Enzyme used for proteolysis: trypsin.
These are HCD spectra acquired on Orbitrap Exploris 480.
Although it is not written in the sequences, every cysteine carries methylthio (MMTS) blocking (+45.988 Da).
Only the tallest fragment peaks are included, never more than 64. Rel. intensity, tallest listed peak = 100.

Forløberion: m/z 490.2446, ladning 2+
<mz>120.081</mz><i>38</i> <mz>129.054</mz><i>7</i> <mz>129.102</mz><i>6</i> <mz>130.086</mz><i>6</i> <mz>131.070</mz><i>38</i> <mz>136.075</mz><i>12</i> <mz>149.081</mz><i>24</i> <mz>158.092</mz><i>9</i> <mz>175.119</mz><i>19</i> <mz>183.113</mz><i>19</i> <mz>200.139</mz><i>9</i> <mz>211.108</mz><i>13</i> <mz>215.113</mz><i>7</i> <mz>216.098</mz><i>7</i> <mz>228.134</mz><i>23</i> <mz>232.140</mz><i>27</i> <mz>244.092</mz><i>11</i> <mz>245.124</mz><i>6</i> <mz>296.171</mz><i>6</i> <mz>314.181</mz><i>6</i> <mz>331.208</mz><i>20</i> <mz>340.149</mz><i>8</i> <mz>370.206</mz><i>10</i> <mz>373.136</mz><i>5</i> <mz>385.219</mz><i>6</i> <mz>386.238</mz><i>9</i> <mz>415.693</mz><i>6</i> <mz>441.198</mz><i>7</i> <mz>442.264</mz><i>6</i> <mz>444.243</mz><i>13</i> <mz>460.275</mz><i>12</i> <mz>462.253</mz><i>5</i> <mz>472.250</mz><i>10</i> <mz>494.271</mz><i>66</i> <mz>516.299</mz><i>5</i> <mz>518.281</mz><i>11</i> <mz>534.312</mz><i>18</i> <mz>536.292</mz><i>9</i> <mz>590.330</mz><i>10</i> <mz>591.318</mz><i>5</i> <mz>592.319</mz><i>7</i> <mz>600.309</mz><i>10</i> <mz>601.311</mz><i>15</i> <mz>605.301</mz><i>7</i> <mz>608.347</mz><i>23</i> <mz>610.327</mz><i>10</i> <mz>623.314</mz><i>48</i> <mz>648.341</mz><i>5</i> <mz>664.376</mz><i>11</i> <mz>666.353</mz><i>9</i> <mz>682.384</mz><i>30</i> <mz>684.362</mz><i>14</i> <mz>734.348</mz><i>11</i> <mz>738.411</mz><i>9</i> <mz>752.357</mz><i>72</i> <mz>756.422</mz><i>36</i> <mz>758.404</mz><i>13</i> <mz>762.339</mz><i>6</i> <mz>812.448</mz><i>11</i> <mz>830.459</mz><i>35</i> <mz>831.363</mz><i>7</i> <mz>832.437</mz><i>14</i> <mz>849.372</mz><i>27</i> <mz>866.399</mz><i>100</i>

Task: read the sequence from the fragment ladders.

Charge 2+ and m/z 490.2446 put the neutral mass of the precursor at 978.475 Da.

The y series goes from the C-terminus, and its starting value is water plus a proton (19.018):
y1 175.119: +156.101 = R
y2 232.140: +57.021 = G
y3 331.208: +99.068 = V
y4 494.271: +163.063 = Y
y5 623.314: +129.043 = E
y6 752.357: +129.043 = E
y7 866.399: +114.042 = N
End of the y ladder to MH+: 113.08 = L/I

Record: peptide INEEYVGR, matched; mass 978.477 Da, calculated. The ladders do not distinguish L from I.

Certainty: 0.99
Interpreted peaks:
136.08 → Y immonium
158.09 → y1-NH3
175.12 → y1
200.14 → a2
211.11 → b2-NH3
215.11 → y2-NH3
216.10 → internal NE-CO
228.13 → b2
232.14 → y2
244.09 → internal NE
314.18 → y3-NH3
331.21 → y3
340.15 → b3-NH3
373.14 → internal NEE
494.27 → y4
605.30 → y5-H2O
623.31 → y5
734.35 → y6-H2O
752.36 → y6
849.37 → y7-NH3
866.40 → y7